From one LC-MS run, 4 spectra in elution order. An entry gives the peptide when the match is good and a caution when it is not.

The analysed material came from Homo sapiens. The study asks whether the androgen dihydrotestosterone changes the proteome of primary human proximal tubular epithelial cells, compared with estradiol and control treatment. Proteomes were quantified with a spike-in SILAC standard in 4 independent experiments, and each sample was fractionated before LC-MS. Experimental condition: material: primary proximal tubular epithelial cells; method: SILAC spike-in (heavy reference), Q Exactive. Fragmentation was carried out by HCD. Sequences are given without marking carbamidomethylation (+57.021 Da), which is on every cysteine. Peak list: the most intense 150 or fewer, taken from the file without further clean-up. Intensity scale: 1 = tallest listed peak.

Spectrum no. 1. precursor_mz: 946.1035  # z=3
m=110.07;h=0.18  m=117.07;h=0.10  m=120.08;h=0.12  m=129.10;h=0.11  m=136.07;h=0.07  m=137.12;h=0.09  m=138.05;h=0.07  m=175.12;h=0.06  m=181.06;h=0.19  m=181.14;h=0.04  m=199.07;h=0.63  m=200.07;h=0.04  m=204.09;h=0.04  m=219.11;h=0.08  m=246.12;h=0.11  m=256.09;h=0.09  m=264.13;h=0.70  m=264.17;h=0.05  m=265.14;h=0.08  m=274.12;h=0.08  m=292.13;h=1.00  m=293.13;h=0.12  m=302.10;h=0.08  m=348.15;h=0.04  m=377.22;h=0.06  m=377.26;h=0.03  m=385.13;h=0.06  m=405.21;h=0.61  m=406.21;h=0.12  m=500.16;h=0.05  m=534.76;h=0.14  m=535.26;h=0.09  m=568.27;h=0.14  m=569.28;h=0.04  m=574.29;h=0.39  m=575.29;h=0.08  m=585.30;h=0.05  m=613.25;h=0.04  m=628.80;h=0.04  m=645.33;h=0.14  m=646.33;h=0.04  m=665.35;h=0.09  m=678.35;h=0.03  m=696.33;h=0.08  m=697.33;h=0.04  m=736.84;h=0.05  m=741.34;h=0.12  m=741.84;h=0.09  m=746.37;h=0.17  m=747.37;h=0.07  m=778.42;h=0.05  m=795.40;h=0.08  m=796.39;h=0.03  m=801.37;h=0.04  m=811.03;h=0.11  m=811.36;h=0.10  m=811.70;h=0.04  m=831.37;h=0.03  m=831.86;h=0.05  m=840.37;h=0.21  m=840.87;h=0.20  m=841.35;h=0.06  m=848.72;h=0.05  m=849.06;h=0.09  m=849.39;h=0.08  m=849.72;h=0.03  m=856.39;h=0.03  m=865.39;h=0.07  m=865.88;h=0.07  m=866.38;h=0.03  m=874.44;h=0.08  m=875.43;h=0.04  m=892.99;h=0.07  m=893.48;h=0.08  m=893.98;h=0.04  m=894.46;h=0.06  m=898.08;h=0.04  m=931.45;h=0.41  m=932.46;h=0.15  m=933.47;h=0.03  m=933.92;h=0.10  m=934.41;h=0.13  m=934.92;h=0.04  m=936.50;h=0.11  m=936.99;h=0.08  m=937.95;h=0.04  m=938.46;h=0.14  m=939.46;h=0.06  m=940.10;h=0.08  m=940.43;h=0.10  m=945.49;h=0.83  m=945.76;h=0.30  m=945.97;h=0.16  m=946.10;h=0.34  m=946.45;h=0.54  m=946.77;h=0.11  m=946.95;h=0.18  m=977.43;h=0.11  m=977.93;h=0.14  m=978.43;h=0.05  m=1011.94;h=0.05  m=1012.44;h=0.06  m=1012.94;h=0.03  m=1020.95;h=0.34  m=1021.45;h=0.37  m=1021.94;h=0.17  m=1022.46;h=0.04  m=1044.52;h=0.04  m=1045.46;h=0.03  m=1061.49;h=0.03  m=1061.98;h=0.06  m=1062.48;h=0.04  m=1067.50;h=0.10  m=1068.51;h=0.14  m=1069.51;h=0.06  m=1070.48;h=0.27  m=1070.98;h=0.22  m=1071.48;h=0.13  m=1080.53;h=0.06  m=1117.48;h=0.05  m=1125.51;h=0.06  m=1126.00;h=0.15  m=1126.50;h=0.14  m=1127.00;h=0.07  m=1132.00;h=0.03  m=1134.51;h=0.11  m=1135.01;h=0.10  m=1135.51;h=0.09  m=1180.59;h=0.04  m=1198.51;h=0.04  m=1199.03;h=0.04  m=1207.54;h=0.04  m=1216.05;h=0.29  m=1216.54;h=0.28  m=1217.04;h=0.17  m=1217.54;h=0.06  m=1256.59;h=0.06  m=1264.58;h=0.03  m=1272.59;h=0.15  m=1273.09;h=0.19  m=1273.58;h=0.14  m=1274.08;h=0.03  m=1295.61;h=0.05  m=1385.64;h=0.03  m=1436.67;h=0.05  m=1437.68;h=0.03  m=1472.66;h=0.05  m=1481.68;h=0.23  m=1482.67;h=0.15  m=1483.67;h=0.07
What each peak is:
y1 +R 175.12
y6 574.29
y7 +A 645.33
y19²⁺ 977.43
y20²⁺ +S 1020.95
y21²⁺ +V 1070.48
y22²⁺ +Q 1134.51
y23²⁺ +Y 1216.05
y24²⁺ +L 1272.59
y24³⁺ 848.72
b3 +GSF 292.13
b4 +L 405.21
b5 +Y 568.27
b6 +Q 696.33
b7 +V 795.40
y20-H2O²⁺ 1011.94
y22-H2O²⁺ 1125.51
y22-NH3²⁺ 1126.00
y23-NH3²⁺ 1207.54
b3-H2O 274.12
b15-H2O²⁺ 831.86
a2 117.07
a3 264.13
a4 377.22
precursor-NH3³⁺ 940.10
precursor³⁺ 945.76
Imm-H 110.07
Imm-F 120.08
Imm-Y 136.07
a3 iso1 265.14
b3 iso1 293.13
b4 iso1 406.21
b5 iso1 569.28
y6 iso1 575.29
y7 iso1 646.33
b6 iso1 697.33
y24³⁺ iso1 849.06
y24³⁺ iso2 849.39
y24³⁺ iso3 849.72
precursor-NH3³⁺ iso1 940.43
precursor³⁺ iso1 946.10
y19²⁺ iso1 977.93
y19²⁺ iso2 978.43
y20-H2O²⁺ iso1 1012.44
y20-H2O²⁺ iso2 1012.94
y20²⁺ iso1 1021.45
y20²⁺ iso2 1021.94
y21²⁺ iso1 1070.98
y21²⁺ iso2 1071.48
y22-NH3²⁺ iso1 1126.50
y22-NH3²⁺ iso2 1127.00
y22²⁺ iso1 1135.01
y22²⁺ iso2 1135.51
y23²⁺ iso1 1216.54
y23²⁺ iso2 1217.04
y23²⁺ iso3 1217.54
y24²⁺ iso1 1273.09
y24²⁺ iso2 1273.58
y24²⁺ iso3 1274.08
Putative IDs:
1. GSFLYQVSTHEQSESTHGQSAPSTGGR isolated at M+1 (high, 90%)
Formula: C118H179N37O45 | Calculated monoisotopic mass: 2834.2856 Da | Source protein: Filaggrin (FLG, P20930) | Residues: 2088-2114 | Taxon: Homo sapiens

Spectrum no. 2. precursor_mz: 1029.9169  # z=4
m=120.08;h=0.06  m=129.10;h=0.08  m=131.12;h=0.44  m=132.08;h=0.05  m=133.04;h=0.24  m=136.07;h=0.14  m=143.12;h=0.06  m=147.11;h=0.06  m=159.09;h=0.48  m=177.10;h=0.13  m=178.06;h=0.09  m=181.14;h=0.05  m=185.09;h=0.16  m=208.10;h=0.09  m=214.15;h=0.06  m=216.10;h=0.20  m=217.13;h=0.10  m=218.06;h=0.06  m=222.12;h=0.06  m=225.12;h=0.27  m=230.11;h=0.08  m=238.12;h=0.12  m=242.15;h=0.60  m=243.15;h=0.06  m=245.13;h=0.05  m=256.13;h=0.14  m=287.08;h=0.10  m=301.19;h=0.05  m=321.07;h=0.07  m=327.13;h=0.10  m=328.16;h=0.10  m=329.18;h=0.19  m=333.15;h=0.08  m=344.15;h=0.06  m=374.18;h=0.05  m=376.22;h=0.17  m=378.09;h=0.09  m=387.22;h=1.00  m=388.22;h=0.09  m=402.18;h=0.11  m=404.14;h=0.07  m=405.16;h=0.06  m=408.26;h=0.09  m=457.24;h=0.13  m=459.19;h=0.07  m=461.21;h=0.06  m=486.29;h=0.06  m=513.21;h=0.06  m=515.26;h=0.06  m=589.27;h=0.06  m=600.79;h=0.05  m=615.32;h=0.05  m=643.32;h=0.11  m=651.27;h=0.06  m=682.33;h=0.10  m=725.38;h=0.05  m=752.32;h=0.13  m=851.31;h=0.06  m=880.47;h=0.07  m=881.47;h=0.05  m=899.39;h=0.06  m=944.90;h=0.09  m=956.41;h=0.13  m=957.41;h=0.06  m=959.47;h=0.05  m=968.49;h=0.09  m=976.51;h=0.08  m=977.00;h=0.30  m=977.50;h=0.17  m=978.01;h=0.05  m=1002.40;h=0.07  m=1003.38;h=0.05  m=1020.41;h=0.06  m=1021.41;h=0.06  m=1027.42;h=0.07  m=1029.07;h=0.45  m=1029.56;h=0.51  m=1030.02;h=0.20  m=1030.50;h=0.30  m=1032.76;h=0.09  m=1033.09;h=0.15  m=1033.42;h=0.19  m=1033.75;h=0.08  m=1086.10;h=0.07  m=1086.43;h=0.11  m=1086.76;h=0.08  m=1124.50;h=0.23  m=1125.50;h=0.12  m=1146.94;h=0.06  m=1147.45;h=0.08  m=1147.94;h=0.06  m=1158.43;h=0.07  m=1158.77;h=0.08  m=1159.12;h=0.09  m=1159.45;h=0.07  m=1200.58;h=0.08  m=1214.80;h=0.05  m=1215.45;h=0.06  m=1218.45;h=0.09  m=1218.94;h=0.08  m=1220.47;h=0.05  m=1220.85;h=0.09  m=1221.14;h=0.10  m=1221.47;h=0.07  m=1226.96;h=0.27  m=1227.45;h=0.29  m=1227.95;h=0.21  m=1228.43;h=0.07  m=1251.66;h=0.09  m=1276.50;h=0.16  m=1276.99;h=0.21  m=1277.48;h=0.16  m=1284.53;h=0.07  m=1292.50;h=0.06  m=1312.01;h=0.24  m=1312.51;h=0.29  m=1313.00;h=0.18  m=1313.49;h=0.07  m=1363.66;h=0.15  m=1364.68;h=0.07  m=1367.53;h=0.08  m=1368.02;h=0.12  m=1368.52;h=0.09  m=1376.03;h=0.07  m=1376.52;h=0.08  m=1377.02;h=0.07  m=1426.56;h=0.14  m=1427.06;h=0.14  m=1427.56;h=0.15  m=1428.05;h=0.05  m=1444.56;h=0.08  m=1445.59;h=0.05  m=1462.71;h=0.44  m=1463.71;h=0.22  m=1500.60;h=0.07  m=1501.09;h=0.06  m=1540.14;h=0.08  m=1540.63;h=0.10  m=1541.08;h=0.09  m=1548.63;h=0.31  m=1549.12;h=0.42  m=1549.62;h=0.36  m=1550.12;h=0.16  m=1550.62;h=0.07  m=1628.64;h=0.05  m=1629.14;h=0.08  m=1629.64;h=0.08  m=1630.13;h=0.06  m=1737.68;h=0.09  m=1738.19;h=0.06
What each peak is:
y8 956.41
y16²⁺ 944.90
y17²⁺ +D 1002.40
y19²⁺ +CE 1146.94
y20²⁺ +C 1226.96
y21²⁺ +V 1276.50
y22²⁺ +A 1312.01
y23²⁺ +Q 1376.03
y24²⁺ +T 1426.56
y26²⁺ +PF 1548.63
y26³⁺ 1032.76
y27²⁺ +C 1628.64
y27³⁺ 1086.10
y29³⁺ +GC 1158.43
y30³⁺ +W 1220.47
b2 +LQ 242.15
b3 +S 329.18
b5 +GA 457.24
b6 +W 643.32
b9 +GCC 1020.41
y20-NH3²⁺ 1218.45
y23-NH3²⁺ 1367.53
b2-NH3 225.12
b7-H2O 682.33
b9-NH3 1003.38
a2 214.15
a3 301.19
a6 615.32
internal SGA 216.10
internal QSGA 344.15
internal GCC 378.09
internal SGAW 402.18
internal WGC 404.14
internal CPF 405.16
Imm-F 120.08
Imm-C(cam) 133.04
Imm-W 159.09
b2 iso1 243.15
y8 iso1 957.41
b9 iso1 1021.41
y26³⁺ iso1 1033.09
y26³⁺ iso2 1033.42
y26³⁺ iso3 1033.75
y27³⁺ iso1 1086.43
y27³⁺ iso2 1086.76
y19²⁺ iso1 1147.45
y29³⁺ iso1 1158.77
y29³⁺ iso2 1159.12
y29³⁺ iso3 1159.45
y20-NH3²⁺ iso1 1218.94
y20²⁺ iso1 1227.45
y20²⁺ iso2 1227.95
y22²⁺ iso1 1312.51
y22²⁺ iso2 1313.00
y23²⁺ iso1 1376.52
y23²⁺ iso2 1377.02
y24²⁺ iso1 1427.06
y24²⁺ iso2 1427.56
y24²⁺ iso3 1428.05
y26²⁺ iso1 1549.12
y26²⁺ iso2 1549.62
y26²⁺ iso3 1550.12
y27²⁺ iso1 1629.14
y27²⁺ iso2 1629.64
y27²⁺ iso3 1630.13
Putative IDs:
1. LQSGAWGCCPFTQAVCCEDHIHCCPAGFTCDTQKG isolated at M+1 (high, 90%)
Formula: C169H251N51O56S7 | Calculated monoisotopic mass: 4114.6406 Da | Source protein: Progranulin (GRN, P28799) | Residues: 299-333 | Taxon: Homo sapiens

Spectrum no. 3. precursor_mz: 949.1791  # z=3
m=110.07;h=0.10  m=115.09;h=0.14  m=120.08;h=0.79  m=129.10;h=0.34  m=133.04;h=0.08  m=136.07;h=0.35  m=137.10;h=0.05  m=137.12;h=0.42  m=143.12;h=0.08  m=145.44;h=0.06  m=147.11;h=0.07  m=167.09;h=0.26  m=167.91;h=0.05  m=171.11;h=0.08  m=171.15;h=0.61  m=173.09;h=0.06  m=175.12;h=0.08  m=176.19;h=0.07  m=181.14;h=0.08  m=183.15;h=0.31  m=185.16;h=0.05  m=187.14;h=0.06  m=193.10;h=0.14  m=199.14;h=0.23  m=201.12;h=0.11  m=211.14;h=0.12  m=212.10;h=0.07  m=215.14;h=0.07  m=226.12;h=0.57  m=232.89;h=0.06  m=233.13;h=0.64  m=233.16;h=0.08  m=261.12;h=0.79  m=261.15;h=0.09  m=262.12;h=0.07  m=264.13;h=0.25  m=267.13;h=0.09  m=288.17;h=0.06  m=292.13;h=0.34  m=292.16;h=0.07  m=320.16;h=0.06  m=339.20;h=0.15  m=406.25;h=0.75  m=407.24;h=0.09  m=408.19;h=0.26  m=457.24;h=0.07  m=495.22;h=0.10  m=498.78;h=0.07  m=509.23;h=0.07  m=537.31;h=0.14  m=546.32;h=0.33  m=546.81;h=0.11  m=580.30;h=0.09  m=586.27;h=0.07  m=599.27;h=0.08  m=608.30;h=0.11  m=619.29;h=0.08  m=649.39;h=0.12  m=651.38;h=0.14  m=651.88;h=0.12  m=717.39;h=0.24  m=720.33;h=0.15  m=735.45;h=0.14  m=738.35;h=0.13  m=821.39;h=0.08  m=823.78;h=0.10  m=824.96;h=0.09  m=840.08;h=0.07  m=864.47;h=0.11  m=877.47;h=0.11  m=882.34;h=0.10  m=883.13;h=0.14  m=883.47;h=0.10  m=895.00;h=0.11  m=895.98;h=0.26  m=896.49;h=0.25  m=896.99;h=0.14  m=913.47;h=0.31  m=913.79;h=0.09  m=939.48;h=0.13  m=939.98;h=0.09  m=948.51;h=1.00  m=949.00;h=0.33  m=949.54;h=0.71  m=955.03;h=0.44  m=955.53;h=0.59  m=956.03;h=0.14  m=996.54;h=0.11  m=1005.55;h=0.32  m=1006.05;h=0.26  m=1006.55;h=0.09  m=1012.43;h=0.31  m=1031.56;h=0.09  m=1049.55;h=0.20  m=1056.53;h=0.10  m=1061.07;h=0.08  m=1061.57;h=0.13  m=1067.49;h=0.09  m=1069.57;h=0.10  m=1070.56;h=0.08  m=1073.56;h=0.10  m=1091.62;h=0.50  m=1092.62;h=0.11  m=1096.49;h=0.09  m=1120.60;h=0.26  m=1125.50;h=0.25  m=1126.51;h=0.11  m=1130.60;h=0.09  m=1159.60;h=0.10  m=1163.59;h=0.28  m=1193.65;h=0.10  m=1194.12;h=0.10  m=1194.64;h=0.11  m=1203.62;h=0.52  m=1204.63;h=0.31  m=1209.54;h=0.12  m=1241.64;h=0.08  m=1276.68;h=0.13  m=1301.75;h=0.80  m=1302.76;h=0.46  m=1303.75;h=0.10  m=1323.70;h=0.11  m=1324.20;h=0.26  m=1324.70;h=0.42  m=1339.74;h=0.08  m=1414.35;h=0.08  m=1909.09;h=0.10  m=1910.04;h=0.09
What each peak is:
y1 +K 147.11
y4 +AYR 537.31
y9 1091.62
y9²⁺ 546.32
y11 +PL 1301.75
y11²⁺ 651.38
y14²⁺ +SFL 824.96
y16 +PY 1909.09
y16²⁺ 955.03
y17²⁺ +T 1005.55
y19²⁺ +TQ[Deamidated] 1120.60
y20²⁺ +F 1194.12
y22²⁺ +PY 1324.20
y22³⁺ 883.13
b2 +VV 199.14
y1-H2O 129.10
y17-H2O²⁺ 996.54
y18-H2O²⁺ 1061.07
y18-NH3²⁺ 1061.57
a2 171.15
internal PYF 408.19
internal PYSF 495.22
internal PYSFL 608.30
Imm-F 120.08
Imm-Y 136.07
y9²⁺ iso1 546.81
y11²⁺ iso1 651.88
y16²⁺ iso1 955.53
y16²⁺ iso2 956.03
y17²⁺ iso1 1006.05
y17²⁺ iso2 1006.55
y9 iso1 1092.62
y11 iso1 1302.76
y11 iso2 1303.75
y22²⁺ iso1 1324.70
Putative IDs:
1. VVPYFTQ[Deamidated]TPYSFLPLPTIKDAYRK (moderate, 70%)
2. VVPYFTQTPYSFLPLPTIKDAYRK isolated at M+1 (very low, 20%)
Source protein: Basement membrane-specific heparan sulfate proteoglycan core protein (HSPG2, P98160) | Residues: 3662-3685 | Taxon: Homo sapiens

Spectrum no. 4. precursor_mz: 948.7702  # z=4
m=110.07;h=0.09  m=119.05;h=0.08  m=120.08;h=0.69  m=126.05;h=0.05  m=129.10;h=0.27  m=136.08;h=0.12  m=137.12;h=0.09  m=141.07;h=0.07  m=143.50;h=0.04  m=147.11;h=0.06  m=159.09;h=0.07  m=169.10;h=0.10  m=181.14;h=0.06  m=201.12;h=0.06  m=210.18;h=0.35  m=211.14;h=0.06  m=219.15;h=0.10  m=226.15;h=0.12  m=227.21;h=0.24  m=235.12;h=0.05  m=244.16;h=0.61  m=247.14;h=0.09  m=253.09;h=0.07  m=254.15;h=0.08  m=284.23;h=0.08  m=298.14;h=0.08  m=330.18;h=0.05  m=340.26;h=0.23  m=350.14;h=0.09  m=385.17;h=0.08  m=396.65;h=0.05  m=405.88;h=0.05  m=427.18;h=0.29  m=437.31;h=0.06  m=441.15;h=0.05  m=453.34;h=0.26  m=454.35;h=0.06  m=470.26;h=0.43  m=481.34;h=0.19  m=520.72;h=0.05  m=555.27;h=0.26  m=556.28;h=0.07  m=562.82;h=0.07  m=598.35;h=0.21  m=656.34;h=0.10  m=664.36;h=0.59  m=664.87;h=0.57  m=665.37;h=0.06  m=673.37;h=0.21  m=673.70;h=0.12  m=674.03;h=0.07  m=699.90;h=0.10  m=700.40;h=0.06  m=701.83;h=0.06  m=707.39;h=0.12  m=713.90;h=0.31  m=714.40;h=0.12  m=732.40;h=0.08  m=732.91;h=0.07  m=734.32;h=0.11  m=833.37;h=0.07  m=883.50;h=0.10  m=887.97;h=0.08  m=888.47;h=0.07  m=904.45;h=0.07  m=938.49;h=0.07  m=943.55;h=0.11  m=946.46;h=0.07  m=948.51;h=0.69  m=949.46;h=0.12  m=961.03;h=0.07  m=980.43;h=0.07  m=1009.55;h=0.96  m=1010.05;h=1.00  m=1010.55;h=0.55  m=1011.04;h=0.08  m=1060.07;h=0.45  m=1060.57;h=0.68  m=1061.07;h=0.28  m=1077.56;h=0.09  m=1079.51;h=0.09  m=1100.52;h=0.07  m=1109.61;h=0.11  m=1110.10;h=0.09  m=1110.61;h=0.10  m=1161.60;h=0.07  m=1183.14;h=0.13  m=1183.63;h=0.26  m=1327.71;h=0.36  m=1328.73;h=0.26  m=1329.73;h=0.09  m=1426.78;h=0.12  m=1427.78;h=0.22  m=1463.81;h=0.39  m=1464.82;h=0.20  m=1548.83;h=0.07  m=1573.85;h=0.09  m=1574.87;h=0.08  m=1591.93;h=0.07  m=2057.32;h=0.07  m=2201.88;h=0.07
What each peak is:
y1 +K 147.11
y2 +P 244.16
y4 +PE 470.26
y5 +K 598.35
y7 +WV 883.50
y9²⁺ +IQ 562.82
y12 +PIE 1463.81
y12²⁺ 732.40
y13 +K 1591.93
y16²⁺ +AEE 961.03
y17²⁺ +P 1009.55
y17³⁺ 673.37
y18²⁺ +T 1060.07
y19²⁺ +V 1109.61
y20²⁺ +F 1183.14
b16²⁺ 887.97
b31³⁺ 1183.63
y1-H2O 129.10
y2-H2O 226.15
y13-NH3 1574.87
internal PAE 298.14
internal PHD 350.14
internal DPTA 385.17
internal PAEE 427.18
internal PAEEK 555.27
Imm-H 110.07
Imm-F 120.08
Imm-W 159.09
internal PAEEK iso1 556.28
y17³⁺ iso1 673.70
b16²⁺ iso1 888.47
y17²⁺ iso1 1010.05
y17²⁺ iso2 1010.55
y18²⁺ iso1 1060.57
y18²⁺ iso2 1061.07
y19²⁺ iso1 1110.10
y19²⁺ iso2 1110.61
y12 iso1 1464.82
Putative IDs:
1. [Acetyl]-PKTLLPHDPTADVFVTPAEEKPIEIQWVKPEPK (high, 90%)
Formula: C177H275N41O51 | Calculated monoisotopic mass: 3791.0186 Da | Source protein: Ribosome biogenesis protein BRX1 homolog (BRIX1, Q8TDN6) | Residues: 294-326 | Taxon: Homo sapiens